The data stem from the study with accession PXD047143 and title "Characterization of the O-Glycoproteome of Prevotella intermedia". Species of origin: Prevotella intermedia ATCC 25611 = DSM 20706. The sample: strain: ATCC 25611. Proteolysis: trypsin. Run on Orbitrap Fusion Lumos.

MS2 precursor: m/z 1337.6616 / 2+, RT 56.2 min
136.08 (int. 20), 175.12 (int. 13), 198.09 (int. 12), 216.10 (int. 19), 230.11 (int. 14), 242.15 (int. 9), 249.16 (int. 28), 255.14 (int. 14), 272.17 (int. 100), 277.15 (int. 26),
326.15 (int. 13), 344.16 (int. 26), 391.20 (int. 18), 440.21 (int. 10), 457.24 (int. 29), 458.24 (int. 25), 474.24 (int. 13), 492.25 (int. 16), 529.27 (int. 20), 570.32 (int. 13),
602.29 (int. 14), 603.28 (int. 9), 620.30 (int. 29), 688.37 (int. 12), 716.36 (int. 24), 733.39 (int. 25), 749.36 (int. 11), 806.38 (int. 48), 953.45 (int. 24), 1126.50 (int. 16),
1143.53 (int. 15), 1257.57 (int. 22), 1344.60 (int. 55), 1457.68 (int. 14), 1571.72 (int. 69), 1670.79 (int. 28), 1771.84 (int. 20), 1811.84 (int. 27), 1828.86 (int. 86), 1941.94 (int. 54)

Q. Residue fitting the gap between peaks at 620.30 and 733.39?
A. With a residue mass of 113.08, leucine or isoleucine (L/I) matches the gap of 113.09.

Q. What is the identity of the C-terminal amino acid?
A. R, that is, arginine.

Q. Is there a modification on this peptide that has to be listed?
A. Yes, it bears oxidation to kynurenine on W15.

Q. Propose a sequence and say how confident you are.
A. YINTQLLGTVNLSNW[Trp->Kynurenin]FGGYAGEPR
Chance of being right: 0.90
Alternative assignments: none

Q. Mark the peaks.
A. 272.17 -> y2 | 1828.86 -> y17 | 1571.72 -> y14 | 1344.60 -> y12 | 1941.94 -> y18 | 806.38 -> y8 | 620.30 -> b5 | 457.24 -> internal INTQ | 249.16 -> a2 | 1670.79 -> y15 | 1811.84 -> y17-NH3 | 277.15 -> b2 | 344.16 -> internal NTQ | 458.24 -> y4 | 733.39 -> b6 | 953.45 -> y9 | 716.36 -> b6-NH3 | 1257.57 -> y11 | 1771.84 -> y16 | 136.08 -> immonium Y | 529.27 -> y5 | 216.10 -> internal NT | 391.20 -> b3 | 1126.50 -> y10-NH3 | 492.25 -> b4 | 1143.53 -> y10 | 602.29 -> b5-H2O | 1457.68 -> y13 | 255.14 -> y2-NH3 | 230.11 -> internal TQ | 326.15 -> internal NTQ-H2O | 474.24 -> b4-H2O | 175.12 -> y1 | 198.09 -> internal NT-H2O | 749.36 -> y7 | 603.28 -> b5-NH3 | 242.15 -> internal QL

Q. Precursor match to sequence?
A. The expected m/z is 1337.6666, making the error -3.8 ppm.